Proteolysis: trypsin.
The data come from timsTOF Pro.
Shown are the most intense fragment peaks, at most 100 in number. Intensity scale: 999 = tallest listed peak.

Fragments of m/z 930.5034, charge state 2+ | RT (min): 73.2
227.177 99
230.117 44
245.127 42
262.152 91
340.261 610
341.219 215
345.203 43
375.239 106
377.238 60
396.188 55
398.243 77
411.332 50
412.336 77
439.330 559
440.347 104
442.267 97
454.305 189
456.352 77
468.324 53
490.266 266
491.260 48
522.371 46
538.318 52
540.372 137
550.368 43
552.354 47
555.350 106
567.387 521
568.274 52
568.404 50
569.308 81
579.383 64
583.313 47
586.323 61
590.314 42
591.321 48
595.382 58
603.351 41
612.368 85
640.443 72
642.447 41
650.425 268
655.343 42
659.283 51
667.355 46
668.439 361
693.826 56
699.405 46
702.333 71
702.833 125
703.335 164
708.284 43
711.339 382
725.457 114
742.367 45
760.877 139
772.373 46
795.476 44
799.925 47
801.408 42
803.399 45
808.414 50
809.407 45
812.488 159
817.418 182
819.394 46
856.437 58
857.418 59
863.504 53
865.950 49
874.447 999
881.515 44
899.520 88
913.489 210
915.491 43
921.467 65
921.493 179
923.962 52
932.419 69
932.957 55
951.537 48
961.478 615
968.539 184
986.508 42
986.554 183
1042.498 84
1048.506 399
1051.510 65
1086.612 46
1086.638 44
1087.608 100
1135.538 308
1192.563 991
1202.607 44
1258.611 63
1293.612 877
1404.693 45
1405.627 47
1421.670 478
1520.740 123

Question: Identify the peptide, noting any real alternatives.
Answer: LLLVQTGSSSPC(+71.04)LDLSR, secure

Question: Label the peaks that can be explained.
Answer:
b(2)	227.177
y(2)-NH3	245.127
y(2)	262.152
b(3)	340.261
int(LVQ)	341.219
y(3)	375.239
a(4)	411.332
b(4)	439.330
int(LVQT)	442.267
int(LLVQ)	454.305
y(4)	490.266
b(5)-NH3	550.368
b(5)	567.387
y(10)^2+	568.274
y(5)-NH3	586.323
y(5)	603.351
a(6)	640.443
b(6)-H2O	650.425
b(6)	668.439
y(13)-H2O^2+	702.333
y(13)-NH3^2+	702.833
y(13)-NH3^2+ M+1	703.335
y(13)^2+	711.339
b(7)	725.457
y(14)^2+	760.877
y(15)-H2O^2+	808.414
b(8)	812.488
y(15)^2+	817.418
y(7)-H2O	856.437
y(7)-NH3	857.418
y(7)	874.447
b(9)-H2O	881.515
b(9)	899.520
precursor-H2O^2+	921.493
y(8)	961.478
b(10)-H2O	968.539
b(10)	986.554
y(9)	1048.506
y(10)	1135.538
y(11)	1192.563
y(12)	1293.612
y(13)	1421.670
y(14)	1520.740

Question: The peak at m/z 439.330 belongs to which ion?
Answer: Peak m/z 439.330 -> b(4): the first 4 residues (LLLV), charge 1+.

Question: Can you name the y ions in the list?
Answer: y2, y3, y4, y5, y7, y8, y9, y10, y11, y12, y13, y14 and y15.

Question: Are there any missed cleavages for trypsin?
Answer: No missed sites.

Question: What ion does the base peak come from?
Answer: At m/z 874.447: y(7), corresponding to the last 7 residues (PCLDLSR), charge 1+.